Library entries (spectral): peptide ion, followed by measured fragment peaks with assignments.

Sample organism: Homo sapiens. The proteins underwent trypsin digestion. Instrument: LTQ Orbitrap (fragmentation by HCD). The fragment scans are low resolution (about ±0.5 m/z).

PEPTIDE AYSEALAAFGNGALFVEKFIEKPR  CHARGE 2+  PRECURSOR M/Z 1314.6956
(201.19, 33%)
(207.14, 32%) = a2
(229.15, 31%)
(240.13, 35%)
(242.10, 33%)
(243.11, 43%)
(256.12, 31%)
(272.21, 37%) = y2
(288.08, 87%)
(296.07, 33%)
(314.09, 35%)
(322.11, 32%) = b3
(325.19, 32%)
(330.14, 45%)
(331.15, 30%)
(341.12, 48%)
(356.11, 33%)
(357.26, 34%)
(359.13, 39%)
(389.13, 33%)
(400.23, 78%) = y3
(411.04, 31%)
(413.30, 48%)
(433.19, 31%) = b4-H2O
(443.19, 36%)
(451.17, 31%) = b4
(454.15, 41%)
(485.24, 47%)
(501.24, 39%)
(518.27, 37%)
(522.29, 32%) = b5
(525.17, 36%)
(536.28, 32%)
(572.22, 39%)
(590.23, 53%)
(629.21, 57%)
(635.30, 39%) = b6
(642.29, 52%) = y5
(669.35, 42%)
(762.43, 35%)
(779.34, 36%)
(836.00, 31%)
(905.78, 31%)
(917.48, 62%) = y7
(932.59, 37%)
(961.41, 32%)
(1046.67, 50%) = y8
(1047.59, 39%) = y8 13C
(1119.56, 33%)
(1140.68, 33%)
(1193.68, 40%)
(1215.20, 39%)
(1247.62, 31%)
(1291.60, 35%)
(1292.68, 60%) = y10
(1533.93, 53%) = y13
(1557.76, 31%)
(1704.90, 35%) = y15
(1705.93, 100%)
(1706.87, 54%)
(1852.06, 41%) = y16
(1852.99, 65%)
(1924.05, 41%)
(1995.07, 31%)
Est. probability: 99%

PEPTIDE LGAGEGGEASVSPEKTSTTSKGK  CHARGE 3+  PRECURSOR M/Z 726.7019
(204.09, 29%) = y2
(216.16, 24%)
(240.10, 23%)
(242.10, 28%) = b3
(244.10, 33%)
(248.16, 22%)
(315.15, 29%) = y3-NH3
(355.17, 31%)
(501.18, 25%)
(578.28, 24%)
(582.32, 30%)
(582.77, 32%) = y11^2
(625.92, 34%) = y12^2
(626.42, 25%)
(634.43, 23%)
(694.43, 26%)
(708.35, 32%) = y7
(709.42, 29%)
(711.62, 25%)
(713.30, 24%)
(716.23, 36%)
(716.94, 35%)
(718.35, 40%)
(718.93, 24%) = y14^2
(719.45, 26%)
(719.91, 28%)
(720.31, 29%)
(721.00, 28%)
(723.54, 28%)
(723.95, 24%)
(736.40, 23%)
(745.41, 26%) = y15-H2O^2
(751.92, 28%)
(752.38, 30%)
(754.43, 32%) = y15^2
(793.36, 42%)
(794.32, 31%)
(809.38, 58%) = y8
(810.40, 35%) = y8 13C
(847.40, 26%) = y17^2
(847.97, 41%)
(875.94, 87%)
(876.40, 100%) = y18^2
(876.94, 53%)
(877.50, 25%)
(880.41, 55%) = b19^2
(881.41, 31%)
(937.52, 23%) = y9
(938.49, 24%)
(940.47, 26%) = y19^2
(940.95, 23%)
(960.44, 29%)
(968.99, 65%)
(969.45, 82%) = y20^2
(969.96, 41%)
(1004.91, 26%) = y21^2
(1032.98, 63%)
(1033.46, 71%) = y22^2
(1033.97, 51%)
(1163.67, 94%) = y11
(1164.66, 50%) = y11 13C
(1250.71, 80%) = y12
(1251.70, 65%) = y12 13C
(1436.74, 27%) = y14
Est. probability: 99%

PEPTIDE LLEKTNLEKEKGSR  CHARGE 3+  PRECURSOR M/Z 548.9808
(200.18, 14%)
(216.08, 14%)
(227.20, 36%) = b2
(230.08, 12%)
(240.14, 43%)
(258.11, 15%)
(319.14, 22%) = y3
(352.72, 29%) = y6^2
(379.19, 15%)
(447.24, 35%) = y4
(448.32, 16%)
(448.99, 20%)
(467.00, 25%)
(467.61, 18%)
(468.08, 20%)
(473.89, 19%) = y8^2 or y12^3
(488.05, 20%)
(488.98, 12%)
(500.36, 18%)
(502.93, 13%)
(511.28, 41%) = y13^3
(511.62, 31%)
(512.00, 25%)
(530.87, 13%)
(531.22, 32%) = y9^2
(542.93, 13%) = precursor-H2O^3
(556.32, 14%)
(576.30, 48%) = y5
(577.26, 13%) = y5 13C
(581.34, 55%) = y10^2
(581.78, 34%)
(582.27, 24%)
(582.74, 15%)
(611.77, 12%)
(628.26, 13%)
(636.81, 14%)
(645.31, 64%) = y11^2
(645.82, 50%)
(646.31, 31%)
(660.02, 22%)
(660.37, 25%)
(665.99, 13%)
(699.73, 20%)
(700.86, 33%)
(701.36, 49%)
(701.85, 14%)
(704.39, 44%) = y6
(705.37, 18%) = y6 13C
(709.84, 100%) = y12^2
(710.36, 82%)
(710.87, 38%)
(757.42, 67%)
(757.92, 15%)
(766.48, 44%) = y13^2
(766.92, 32%)
(767.38, 16%)
(833.43, 29%) = y7
(834.47, 14%) = y7 13C
(885.45, 15%)
(934.44, 13%)
(1060.62, 14%) = y9
(1111.54, 12%)
(1161.62, 19%) = y10
(1162.60, 13%) = y10 13C
Est. probability: 99%